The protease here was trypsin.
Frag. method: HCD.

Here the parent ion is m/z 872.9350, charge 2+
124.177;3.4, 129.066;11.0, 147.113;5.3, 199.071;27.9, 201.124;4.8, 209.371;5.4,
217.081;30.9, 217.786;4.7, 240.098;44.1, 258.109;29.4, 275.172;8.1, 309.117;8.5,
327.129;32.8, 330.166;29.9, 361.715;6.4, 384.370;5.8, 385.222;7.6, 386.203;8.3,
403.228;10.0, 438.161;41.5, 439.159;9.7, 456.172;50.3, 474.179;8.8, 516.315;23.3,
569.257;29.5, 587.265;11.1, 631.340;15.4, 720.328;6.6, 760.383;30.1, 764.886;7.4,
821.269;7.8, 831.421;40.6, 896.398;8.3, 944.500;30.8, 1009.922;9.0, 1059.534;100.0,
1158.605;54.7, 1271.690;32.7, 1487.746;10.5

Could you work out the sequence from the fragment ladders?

The neutral mass of the precursor (m/z 872.9350, 2+) is 1743.855 Da.

In the y series, reading runs from the C-terminus and begins at water plus a proton (19.018):
y1 147.113: +128.095 = K
y2 275.172: +128.059 = Q
y3 403.228: +128.056 = Q
y4 516.315: +113.087 = L/I
y5 631.340: +115.025 = maybe D
y6 760.383: +129.043 = E
y7 831.421: +71.038 = A
y8 944.500: +113.079 = L/I
y9 1059.534: +115.034 = D
y10 1158.605: +99.071 = V
y11 1271.690: +113.085 = L/I
y13 1487.746: +216.056 = possibly D + T, or E + S
Delta mass, final y ion to intact peptide (MH+): 257.12 = possibly A + W, or E + Q

Reading from the N-terminal end, the b series starts at a proton (1.007):
b2 258.109: +257.102 = possibly A + W, or C(+57.02) + P, or E + Q
b4 474.179: +216.070 = possibly D + T, or E + S
b5 587.265: +113.086 = L/I

Putting the steps together: [257.102 Da][216.070 Da]LVDLAE[115.025 Da]LQQK. This is not a full sequence. Read L as L or I.

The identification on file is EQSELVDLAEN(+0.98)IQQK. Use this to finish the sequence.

The gap of 257.102 is EQ, calculated 257.101.
The gap of 216.070 is SE, calculated 216.075.
The gap of 115.025 is N(+0.98), calculated 115.027.
Peptide mass: 1743.853 Da (calculated).

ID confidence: secure, 99%
What each peak is: 147.113 [y1], 199.071 [int SE-H2O], 217.081 [int SE], 240.098 [b2-H2O], 258.109 [b2], 275.172 [y2], 327.129 [b3-H2O], 330.166 [int SEL], 385.222 [y3-H2O], 386.203 [y3-NH3], 403.228 [y3], 456.172 [b4-H2O], 474.179 [b4], 516.315 [y4], 569.257 [b5-H2O], 587.265 [b5], 631.340 [y5], 760.383 [y6], 831.421 [y7], 944.500 [y8], 1059.534 [y9], 1158.605 [y10], 1271.690 [y11], 1487.746 [y13]